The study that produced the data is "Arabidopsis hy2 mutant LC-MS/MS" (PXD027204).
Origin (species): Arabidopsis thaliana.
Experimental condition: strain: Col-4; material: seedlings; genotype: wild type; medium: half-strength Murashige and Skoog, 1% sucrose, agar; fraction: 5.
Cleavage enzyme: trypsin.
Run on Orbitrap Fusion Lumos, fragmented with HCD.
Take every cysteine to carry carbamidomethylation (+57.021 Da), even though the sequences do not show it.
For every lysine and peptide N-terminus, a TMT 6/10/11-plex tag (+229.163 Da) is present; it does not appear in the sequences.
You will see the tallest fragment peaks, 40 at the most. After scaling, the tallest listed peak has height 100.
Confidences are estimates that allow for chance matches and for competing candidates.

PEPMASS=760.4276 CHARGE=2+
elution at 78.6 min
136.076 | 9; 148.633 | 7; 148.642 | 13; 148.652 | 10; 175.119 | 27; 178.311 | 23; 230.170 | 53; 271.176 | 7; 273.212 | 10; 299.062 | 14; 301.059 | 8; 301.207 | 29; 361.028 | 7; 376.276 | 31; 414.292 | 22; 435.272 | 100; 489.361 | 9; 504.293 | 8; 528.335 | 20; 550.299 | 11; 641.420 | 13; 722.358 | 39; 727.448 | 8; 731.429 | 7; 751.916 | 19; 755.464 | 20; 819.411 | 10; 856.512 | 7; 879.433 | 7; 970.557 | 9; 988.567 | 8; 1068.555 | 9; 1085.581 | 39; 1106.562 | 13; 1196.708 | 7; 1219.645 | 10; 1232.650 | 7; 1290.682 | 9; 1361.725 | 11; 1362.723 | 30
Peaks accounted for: 175.119 (y1), 435.272 (y3), 550.299 (y4), 879.433 (y7), 1106.562 (y9), 1219.645 (y10), 301.207 (b1), 414.292 (b2), 528.335 (b3), 641.420 (b4), 755.464 (b5), 856.512 (b6), 970.557 (b7), 1085.581 (b8), 1232.650 (b9), 271.176 (y2-NH3), 1068.555 (b8-NH3), 273.212 (a1), 751.916 (precursor-NH3 2+), 230.170 (cleaved tag)
Likeliest peptide: AINLNTNN[Deamidated]FIR
P(correct): 0.99
Explained intensity: 62%
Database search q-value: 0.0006
Order not shown by the fragments: none